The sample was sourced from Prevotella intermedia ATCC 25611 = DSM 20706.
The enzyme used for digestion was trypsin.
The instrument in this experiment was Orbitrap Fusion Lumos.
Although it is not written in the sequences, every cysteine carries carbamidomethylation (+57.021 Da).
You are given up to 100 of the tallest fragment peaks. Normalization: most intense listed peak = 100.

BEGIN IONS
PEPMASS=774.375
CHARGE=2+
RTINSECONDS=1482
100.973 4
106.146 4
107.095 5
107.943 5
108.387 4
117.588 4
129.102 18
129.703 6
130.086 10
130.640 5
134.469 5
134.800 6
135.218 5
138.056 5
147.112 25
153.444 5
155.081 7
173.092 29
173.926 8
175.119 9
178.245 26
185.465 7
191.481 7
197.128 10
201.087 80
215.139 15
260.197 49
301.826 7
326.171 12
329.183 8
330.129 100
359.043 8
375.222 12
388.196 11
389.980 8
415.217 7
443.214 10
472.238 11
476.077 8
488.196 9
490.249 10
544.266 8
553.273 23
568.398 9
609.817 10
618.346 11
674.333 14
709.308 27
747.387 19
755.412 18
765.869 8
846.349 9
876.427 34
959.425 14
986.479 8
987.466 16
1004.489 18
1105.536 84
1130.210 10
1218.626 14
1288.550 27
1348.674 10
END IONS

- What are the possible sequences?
  AEEITQEEKDDLK
ID confidence: near certain

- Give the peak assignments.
  147.112 (y1) | 260.197 (y2) | 375.222 (y3) | 490.249 (y4) | 618.346 (y5) | 747.387 (y6) | 876.427 (y7) | 1004.489 (y8) | 1105.536 (y9) | 553.273 (y9++) | 1218.626 (y10) | 609.817 (y10++) | 674.333 (y11++) | 201.087 (b2) | 330.129 (b3) | 443.214 (b4) | 544.266 (b5) | 1288.550 (b11) | 129.102 (y1-H2O) | 130.086 (y1-NH3) | 472.238 (y4-H2O) | 986.479 (y8-H2O) | 987.466 (y8-NH3) | 173.092 (a2) | 415.217 (a4) | 765.869 (precursor-NH3++) | 197.128 (int IT-H2O) | 215.139 (int IT) | 488.196 (int TQEE)

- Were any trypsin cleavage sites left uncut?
  Missed after K9; count 1.

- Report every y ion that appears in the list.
  y1, y2, y3, y4, y5, y6, y7, y8, y9, y10 and y11.